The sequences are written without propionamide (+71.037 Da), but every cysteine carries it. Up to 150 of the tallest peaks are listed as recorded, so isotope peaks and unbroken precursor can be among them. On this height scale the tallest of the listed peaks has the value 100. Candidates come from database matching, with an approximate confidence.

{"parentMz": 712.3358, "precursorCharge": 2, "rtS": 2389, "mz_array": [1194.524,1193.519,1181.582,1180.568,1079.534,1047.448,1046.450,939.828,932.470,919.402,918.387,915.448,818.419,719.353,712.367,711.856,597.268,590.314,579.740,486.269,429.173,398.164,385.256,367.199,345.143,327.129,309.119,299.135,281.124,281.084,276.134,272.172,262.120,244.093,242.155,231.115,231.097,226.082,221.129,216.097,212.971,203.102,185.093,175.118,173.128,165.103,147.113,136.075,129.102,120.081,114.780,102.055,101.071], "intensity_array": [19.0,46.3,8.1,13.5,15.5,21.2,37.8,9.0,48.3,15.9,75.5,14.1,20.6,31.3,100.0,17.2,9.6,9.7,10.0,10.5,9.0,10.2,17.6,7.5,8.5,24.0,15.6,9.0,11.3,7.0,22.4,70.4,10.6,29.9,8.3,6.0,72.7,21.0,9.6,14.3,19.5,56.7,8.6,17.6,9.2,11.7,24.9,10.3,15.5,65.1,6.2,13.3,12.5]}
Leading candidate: ENTFNVENESIK
P(correct): 99%
Not ruled out: none found
Modified residues: none
Explained intensity: 31%
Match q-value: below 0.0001
Taxon: Bos taurus
Neutral mass: 1422.657 Da
Residues the ladder does not order: E1-N2, N8-I11
Interpreted peaks: y1 at 147.113, y5 at 590.314, y6 at 719.353, y7 at 818.419, y8 at 932.470, y9 at 1079.534, y10 at 1180.568, b2 at 244.093, b3 at 345.143, y1-H2O at 129.102, y8-NH3 at 915.448, b2-H2O at 226.082, b3-H2O at 327.129, a1 at 102.055, a2 at 216.097, immonium F at 120.081

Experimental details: This one is from Bos taurus. Digestion of the proteins employed trypsin. The spectra were recorded on Q Exactive HF.